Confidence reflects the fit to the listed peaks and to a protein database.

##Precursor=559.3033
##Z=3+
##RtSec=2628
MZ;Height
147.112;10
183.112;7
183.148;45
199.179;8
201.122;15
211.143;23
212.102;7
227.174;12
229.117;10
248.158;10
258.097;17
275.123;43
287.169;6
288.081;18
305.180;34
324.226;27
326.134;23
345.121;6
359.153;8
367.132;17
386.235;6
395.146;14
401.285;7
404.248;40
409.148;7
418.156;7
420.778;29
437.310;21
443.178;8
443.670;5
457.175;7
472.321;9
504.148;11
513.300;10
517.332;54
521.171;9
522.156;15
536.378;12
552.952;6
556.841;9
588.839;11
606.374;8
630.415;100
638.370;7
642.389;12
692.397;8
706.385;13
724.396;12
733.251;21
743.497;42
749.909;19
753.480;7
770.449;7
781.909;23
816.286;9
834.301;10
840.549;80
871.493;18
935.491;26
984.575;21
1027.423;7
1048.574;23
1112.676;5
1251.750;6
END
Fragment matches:
- y3, 401.29
- y4, 472.32
- y6, 706.39
- y8, 935.49
- y9, 1048.57
- y10++, 588.84
- y11++, 638.37
- y13++, 724.40
- y14++, 781.91
- b2, 229.12
- y6-CH4SO, 642.39
- y7-CH4SO, 770.45
- y8-CH4SO, 871.49
- y9-CH4SO, 984.58
- y10-CH4SO, 1112.68
- y10-CH4SO++, 556.84
- y11-CH4SO++, 606.37
- y13-CH4SO++, 692.40
- y14-CH4SO++, 749.91
- a2, 201.12
Proposed sequence: IDGDVKLTQSM(+15.99)AIIR
Chance of being right: 90%
Formula: C71H126N20O24S; Calculated monoisotopic mass: 1674.8975 Da; Explained intensity: 24%; Protein match: Glutathione S-transferase class-mu 26 kDa isozyme (P08515); Protein positions: 59-73; Species: Schistosoma japonicum

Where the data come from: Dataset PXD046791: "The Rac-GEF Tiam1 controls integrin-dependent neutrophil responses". Origin (species): Mus musculus. Conditions of this sample: material: neutrophils; treatment: fMLP; bait GST-Rac1-G15A; extract: GST-Rac1-G15A pull-down, high-pH reversed-phase fractions. The proteins had been digested by trypsin. The fragmentation method was HCD, and the measurements were made on Orbitrap Fusion Lumos.